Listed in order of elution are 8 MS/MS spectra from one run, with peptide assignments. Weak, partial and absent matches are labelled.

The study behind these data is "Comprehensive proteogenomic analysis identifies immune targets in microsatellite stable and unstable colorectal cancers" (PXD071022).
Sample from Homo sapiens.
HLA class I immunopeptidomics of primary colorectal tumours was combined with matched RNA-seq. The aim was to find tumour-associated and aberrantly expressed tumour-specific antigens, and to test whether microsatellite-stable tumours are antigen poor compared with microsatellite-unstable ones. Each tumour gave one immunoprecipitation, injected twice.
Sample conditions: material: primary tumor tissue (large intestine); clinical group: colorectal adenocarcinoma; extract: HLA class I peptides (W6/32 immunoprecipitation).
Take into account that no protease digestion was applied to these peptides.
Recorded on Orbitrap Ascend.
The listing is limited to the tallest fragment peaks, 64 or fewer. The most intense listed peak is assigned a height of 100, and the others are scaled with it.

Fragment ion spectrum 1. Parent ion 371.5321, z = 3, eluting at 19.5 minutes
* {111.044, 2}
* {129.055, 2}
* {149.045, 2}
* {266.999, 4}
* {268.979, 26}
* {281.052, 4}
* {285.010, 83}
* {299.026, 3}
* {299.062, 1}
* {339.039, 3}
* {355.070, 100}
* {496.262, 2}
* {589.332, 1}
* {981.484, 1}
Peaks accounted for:
m/z 589.332: y5
m/z 981.484: b8
Potential peptides:
- RETHSVDRL (prob. 90%)
Backbone bonds with an ion: 2 of 8
Source protein: La-related protein 4B (LARP4B, Q92615)
Location: 616-624
Organism: Homo sapiens
Order not shown by the fragments: R1-H4, S5-R8

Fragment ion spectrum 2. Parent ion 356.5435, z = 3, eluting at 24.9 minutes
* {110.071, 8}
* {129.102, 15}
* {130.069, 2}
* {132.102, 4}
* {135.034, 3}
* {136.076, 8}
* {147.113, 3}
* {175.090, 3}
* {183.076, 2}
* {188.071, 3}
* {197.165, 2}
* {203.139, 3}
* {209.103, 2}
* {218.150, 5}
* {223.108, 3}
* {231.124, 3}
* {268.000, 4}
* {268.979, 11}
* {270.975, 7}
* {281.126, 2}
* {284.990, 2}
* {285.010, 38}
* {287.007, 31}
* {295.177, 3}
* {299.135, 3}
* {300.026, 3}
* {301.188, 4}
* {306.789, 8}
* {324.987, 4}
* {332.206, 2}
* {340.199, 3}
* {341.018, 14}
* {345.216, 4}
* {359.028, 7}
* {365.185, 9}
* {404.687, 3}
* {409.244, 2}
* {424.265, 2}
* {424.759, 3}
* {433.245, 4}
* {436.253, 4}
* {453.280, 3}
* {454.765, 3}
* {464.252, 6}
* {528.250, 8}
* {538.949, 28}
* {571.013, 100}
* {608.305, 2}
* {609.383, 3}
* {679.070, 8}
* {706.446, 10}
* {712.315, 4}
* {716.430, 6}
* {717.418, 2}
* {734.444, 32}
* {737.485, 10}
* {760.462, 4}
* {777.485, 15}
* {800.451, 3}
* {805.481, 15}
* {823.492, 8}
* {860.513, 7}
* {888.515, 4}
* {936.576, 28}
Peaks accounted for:
m/z 132.102: y1 +L
m/z 203.139: y2 +A
m/z 340.199: y3 +H
m/z 453.280: y4 +I
m/z 609.383: y5 +R
m/z 737.485: y6 +K
m/z 936.576: y8 +AQ
m/z 433.245: b7++
m/z 424.759: y7-NH3++
m/z 175.090: a2
m/z 110.071: imm H
Potential peptides:
- MAQKRIHAL (prob. 90%)
Backbone bonds with an ion: 7 of 8
Source protein: Regulator of G-protein signaling 5 (RGS5, O15539)
Location: 153-161
Organism: Homo sapiens
Order not shown by the fragments: A2-Q3

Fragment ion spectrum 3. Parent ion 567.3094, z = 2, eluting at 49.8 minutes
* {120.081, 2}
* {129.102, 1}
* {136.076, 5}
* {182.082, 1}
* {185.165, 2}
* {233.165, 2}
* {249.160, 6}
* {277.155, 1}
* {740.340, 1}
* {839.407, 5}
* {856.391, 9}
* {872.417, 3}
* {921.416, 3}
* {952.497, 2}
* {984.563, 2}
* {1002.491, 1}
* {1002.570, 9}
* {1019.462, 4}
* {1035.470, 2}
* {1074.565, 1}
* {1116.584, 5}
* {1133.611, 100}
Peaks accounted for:
m/z 984.563: b9
m/z 1133.611: p
Potential peptides:
- REIGSALTRM (prob. 60%)

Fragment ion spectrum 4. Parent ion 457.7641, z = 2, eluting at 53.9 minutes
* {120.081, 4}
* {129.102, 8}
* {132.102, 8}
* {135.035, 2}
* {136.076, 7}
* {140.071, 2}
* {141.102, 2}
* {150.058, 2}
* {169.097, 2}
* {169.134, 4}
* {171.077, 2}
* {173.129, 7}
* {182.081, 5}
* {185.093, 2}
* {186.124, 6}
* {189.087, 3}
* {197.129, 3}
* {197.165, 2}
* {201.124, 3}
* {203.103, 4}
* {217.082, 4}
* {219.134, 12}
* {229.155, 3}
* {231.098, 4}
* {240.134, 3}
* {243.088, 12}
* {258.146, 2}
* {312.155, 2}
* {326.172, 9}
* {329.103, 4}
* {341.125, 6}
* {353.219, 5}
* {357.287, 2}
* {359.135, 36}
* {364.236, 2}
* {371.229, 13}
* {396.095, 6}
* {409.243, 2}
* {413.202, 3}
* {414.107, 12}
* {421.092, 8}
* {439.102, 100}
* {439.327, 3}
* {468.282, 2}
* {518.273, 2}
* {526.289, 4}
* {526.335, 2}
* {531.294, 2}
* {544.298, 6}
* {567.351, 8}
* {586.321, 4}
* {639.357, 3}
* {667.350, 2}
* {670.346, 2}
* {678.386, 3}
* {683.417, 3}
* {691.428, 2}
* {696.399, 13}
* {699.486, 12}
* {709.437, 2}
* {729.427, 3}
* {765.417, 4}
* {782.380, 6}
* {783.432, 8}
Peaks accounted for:
m/z 132.102: y1 +I
m/z 219.134: y2 +S
m/z 544.298: y5 +PVE
m/z 258.146: b2 +KE
m/z 371.229: b3 +I
m/z 468.282: b4 +P
m/z 567.351: b5 +V
m/z 696.399: b6 +E
m/z 783.432: b7 +S
m/z 201.124: y2-H2O
m/z 526.289: y5-H2O
m/z 240.134: b2-H2O
m/z 353.219: b3-H2O
m/z 678.386: b6-H2O
m/z 765.417: b7-H2O
m/z 326.172: internal-PVE
m/z 413.202: internal-PVES
Potential peptides:
- KEIPVESI (prob. 99%)
Backbone bonds with an ion: 6 of 7
Source protein: Protein O-GlcNAcase (OGA, O60502)
Location: 257-264
Organism: Homo sapiens
Order not shown by the fragments: K1-E2

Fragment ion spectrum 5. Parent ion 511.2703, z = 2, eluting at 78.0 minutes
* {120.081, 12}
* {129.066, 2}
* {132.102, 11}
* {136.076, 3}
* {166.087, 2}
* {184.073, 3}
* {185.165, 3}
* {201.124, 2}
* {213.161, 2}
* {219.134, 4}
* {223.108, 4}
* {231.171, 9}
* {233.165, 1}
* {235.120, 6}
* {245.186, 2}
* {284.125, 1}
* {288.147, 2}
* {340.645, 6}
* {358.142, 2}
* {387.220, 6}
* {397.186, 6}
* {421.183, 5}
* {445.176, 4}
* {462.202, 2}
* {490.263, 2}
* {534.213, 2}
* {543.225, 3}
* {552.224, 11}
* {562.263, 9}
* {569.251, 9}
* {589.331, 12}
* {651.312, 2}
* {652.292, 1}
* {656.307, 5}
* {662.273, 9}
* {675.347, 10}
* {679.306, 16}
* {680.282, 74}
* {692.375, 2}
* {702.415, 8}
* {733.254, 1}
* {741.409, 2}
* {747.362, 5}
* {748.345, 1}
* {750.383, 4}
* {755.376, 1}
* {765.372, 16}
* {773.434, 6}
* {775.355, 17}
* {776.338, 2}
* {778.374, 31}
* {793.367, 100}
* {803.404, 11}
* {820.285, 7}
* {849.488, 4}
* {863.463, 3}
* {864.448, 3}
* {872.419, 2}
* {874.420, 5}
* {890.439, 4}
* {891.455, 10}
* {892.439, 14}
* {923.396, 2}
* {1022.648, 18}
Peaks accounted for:
m/z 132.102: y1 +L
m/z 219.134: y2 +S
m/z 490.263: y4 +RD
m/z 589.331: y5 +V
m/z 702.415: y6 +L
m/z 849.488: y7 +F
m/z 803.404: b7
m/z 890.439: b8 +S
m/z 201.124: y2-H2O
m/z 872.419: b8-H2O
m/z 120.081: imm F
Potential peptides:
- GDFLVRDSL (prob. 90%)
Backbone bonds with an ion: 6 of 8
Source protein: Breast cancer anti-estrogen resistance protein 3 (BCAR3, O75815)
Location: 172-180
Organism: Homo sapiens
Order not shown by the fragments: G1-D2, R6-D7

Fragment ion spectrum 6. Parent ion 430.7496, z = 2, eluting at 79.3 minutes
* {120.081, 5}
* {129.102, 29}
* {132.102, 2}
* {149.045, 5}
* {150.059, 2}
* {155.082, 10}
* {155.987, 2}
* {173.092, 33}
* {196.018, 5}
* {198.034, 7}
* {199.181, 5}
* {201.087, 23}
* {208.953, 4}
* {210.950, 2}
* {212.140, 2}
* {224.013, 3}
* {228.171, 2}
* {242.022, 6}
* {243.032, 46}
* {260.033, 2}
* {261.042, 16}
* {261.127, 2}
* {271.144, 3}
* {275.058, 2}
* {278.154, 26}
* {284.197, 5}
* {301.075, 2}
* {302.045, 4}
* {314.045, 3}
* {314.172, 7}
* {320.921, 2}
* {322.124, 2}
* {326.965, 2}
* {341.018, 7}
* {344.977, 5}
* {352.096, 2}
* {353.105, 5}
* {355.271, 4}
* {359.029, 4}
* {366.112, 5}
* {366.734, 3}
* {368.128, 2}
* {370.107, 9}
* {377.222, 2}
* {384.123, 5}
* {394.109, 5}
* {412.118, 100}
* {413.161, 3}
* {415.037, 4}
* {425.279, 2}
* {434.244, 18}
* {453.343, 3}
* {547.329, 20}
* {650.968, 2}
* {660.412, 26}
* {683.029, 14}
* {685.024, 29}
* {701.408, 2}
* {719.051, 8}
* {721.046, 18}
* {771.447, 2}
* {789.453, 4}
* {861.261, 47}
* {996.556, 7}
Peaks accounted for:
m/z 150.059: y1 +M
m/z 278.154: y2 +K
m/z 377.222: y3 +V
m/z 434.244: y4 +G
m/z 547.329: y5 +L
m/z 660.412: y6 +L
m/z 789.453: y7 +E
m/z 201.087: b2 +AE
m/z 314.172: b3 +L
m/z 261.127: y2-NH3
m/z 771.447: y7-H2O
m/z 173.092: a2
m/z 284.197: internal-LLG
Potential peptides:
- AELLGVKM (prob. 99%)
Backbone bonds with an ion: 7 of 7
Source protein: EEF1A lysine methyltransferase 1 (EEF1AKMT1, Q8WVE0)
Location: 178-185
Organism: Homo sapiens
Order not shown by the fragments: none

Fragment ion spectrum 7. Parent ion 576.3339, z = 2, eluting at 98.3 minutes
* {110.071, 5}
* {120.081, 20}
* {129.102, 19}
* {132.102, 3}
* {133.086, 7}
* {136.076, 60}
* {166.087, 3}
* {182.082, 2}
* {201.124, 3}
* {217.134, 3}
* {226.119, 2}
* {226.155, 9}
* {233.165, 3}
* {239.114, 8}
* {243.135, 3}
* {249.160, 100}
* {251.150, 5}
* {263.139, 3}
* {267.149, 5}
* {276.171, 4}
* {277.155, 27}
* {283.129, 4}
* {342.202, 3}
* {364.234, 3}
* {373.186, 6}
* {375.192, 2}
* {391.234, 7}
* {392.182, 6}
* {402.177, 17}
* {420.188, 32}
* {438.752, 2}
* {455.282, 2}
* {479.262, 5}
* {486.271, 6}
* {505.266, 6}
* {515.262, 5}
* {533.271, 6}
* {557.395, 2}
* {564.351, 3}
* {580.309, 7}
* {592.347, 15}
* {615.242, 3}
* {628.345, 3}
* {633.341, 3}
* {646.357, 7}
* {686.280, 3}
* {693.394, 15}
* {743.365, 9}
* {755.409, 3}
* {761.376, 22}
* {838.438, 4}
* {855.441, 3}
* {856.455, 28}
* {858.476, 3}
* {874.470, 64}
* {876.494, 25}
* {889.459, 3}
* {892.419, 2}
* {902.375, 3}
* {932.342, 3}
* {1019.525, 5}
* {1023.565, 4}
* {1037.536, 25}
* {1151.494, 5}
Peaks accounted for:
m/z 166.087: y1 +F
m/z 391.234: y3 +PK
m/z 876.494: y7
m/z 438.752: y7++
m/z 1023.565: y8 +F
m/z 276.171: b2 +KF
m/z 858.476: b7
m/z 277.155: y2-NH3
m/z 120.081: imm F
Potential peptides:
- KFPQFLPKF (prob. 90%)
Backbone bonds with an ion: 5 of 8
Source protein: tRNA (guanosine(18)-2'-O)-methyltransferase TARBP1 (TARBP1, Q13395)
Location: 1221-1229
Organism: Homo sapiens
Order not shown by the fragments: P3-L6
Apparently also in the isolation window: IYLDIIHTY (2+, m/z 575.81): y1 182.082, y2 283.129, y3 420.188, b4 505.266, y4 533.271, y5 646.357, y7 874.470

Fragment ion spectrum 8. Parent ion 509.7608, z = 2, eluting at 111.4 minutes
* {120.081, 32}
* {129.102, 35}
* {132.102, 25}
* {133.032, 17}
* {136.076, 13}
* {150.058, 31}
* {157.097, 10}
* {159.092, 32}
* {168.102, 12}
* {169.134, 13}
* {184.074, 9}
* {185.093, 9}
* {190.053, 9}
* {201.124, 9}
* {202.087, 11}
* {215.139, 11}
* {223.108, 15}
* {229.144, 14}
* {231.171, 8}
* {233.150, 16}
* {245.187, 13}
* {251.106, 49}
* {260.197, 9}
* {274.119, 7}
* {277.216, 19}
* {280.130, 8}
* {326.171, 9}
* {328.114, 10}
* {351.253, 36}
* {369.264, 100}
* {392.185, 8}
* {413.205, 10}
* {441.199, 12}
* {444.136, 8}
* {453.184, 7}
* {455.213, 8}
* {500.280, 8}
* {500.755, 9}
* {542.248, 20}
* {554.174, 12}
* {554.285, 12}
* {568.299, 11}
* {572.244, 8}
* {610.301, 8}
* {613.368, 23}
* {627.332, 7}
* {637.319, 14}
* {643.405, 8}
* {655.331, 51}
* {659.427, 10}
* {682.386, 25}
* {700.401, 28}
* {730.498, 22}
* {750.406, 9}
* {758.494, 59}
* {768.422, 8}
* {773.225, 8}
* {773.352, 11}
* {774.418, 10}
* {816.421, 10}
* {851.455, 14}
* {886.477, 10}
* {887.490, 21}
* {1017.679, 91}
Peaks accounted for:
m/z 150.058: y1 +M
m/z 251.106: y2 +T
m/z 185.093: b2 +SP
m/z 413.205: b4 +VE
m/z 542.248: b5 +E
m/z 655.331: b6 +L
m/z 768.422: b7 +L
m/z 816.421: y7-H2O
m/z 637.319: b6-H2O
m/z 750.406: b7-H2O
m/z 851.455: b8-H2O
m/z 157.097: a2
m/z 627.332: a6
m/z 500.755: p-H2O++
m/z 326.171: internal-PVE
m/z 455.213: internal-PVEE
m/z 568.299: internal-PVEEL
Potential peptides:
- SPVEELLTM (prob. 99%)
Backbone bonds with an ion: 6 of 8
Source protein: Tax1-binding protein 1 (TAX1BP1, Q86VP1)
Location: 124-132
Organism: Homo sapiens
Order not shown by the fragments: S1-P2, V3-E4